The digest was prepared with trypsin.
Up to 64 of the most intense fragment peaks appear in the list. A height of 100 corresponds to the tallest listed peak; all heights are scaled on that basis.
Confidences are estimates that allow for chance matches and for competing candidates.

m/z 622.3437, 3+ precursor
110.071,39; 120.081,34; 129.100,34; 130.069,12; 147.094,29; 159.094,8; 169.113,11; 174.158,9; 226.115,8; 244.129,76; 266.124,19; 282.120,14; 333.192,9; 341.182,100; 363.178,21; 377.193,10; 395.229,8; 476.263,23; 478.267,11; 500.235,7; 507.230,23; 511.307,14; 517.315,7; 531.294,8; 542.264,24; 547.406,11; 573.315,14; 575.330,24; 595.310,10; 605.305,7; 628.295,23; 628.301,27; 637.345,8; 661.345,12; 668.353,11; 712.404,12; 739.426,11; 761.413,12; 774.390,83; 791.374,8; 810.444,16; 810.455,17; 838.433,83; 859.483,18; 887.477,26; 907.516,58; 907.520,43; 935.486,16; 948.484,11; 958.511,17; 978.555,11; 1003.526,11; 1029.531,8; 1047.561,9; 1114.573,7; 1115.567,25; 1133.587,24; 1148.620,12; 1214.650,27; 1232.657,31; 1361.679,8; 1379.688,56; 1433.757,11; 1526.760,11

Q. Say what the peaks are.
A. 333.192 is y2, 739.426 is y6, 810.455 is y7, 907.516 is y8, 978.555 is y9, 282.120 is b3, 507.230 is b6, 774.390 is b9, 887.477 is b10, 958.511 is b11, 1433.757 is b16, 859.483 is a10, 363.178 is internal HPGA, 377.193 is internal PAAH, 476.263 is internal PAAHV, 575.330 is internal PAAHVV, 110.071 is immonium H, 159.094 is immonium W

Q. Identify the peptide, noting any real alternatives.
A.
1. SGHPGAPLGLAPAAHVVWK: 99%